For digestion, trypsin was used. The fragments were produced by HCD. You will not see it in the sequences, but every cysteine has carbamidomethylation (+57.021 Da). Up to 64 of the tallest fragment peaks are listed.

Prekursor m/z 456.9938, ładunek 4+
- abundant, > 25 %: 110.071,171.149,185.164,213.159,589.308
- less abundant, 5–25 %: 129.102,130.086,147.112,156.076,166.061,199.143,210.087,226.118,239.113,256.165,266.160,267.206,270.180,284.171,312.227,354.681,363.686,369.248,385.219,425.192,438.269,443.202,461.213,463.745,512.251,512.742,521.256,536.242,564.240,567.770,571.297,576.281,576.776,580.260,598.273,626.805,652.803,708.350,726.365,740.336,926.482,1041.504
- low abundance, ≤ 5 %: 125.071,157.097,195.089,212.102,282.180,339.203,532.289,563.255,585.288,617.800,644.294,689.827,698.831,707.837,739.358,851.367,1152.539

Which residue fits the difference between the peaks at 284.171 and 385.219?
A difference of 101.048 is observed; it matches threonine (T), residue mass 101.048.

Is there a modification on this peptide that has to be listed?
No, nothing to report.

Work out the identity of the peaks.
y1+ +K = 147.112, y2+ +H = 284.171, y3+ +T = 385.219, y4+ +F = 532.289, y5+ +G = 589.308, y6+ +H = 726.365, y6++ = 363.686, y8+ +SL = 926.482, y8++ = 463.745, y9+ +D = 1041.504, y9++ = 521.256, y10++ +Q = 585.288, y13++ +GST = 707.837, b2+ +VL = 213.159, b3+ +V = 312.227, y1-H2O+ = 129.102, y1-NH3+ = 130.086, y2-H2O+ = 266.160, y5-H2O+ = 571.297, y6-H2O+ = 708.350, y6-H2O++ = 354.681, y9-H2O++ = 512.251, y9-NH3++ = 512.742, y10-NH3+ = 1152.539, y10-H2O++ = 576.281, y10-NH3++ = 576.776, y11-H2O++ = 626.805, y13-H2O++ = 698.831, a2+ = 185.164, int(VG) = 157.097, int(VV-CO) = 171.149, int(VV) = 199.143, int(TH) = 239.113, int(VVG) = 256.165, int(LVVG) = 369.248, int(HGFT) = 443.202, imm H = 110.071

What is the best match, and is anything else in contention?
VLVVGSTQDSLHGFTHK (confident, 99%)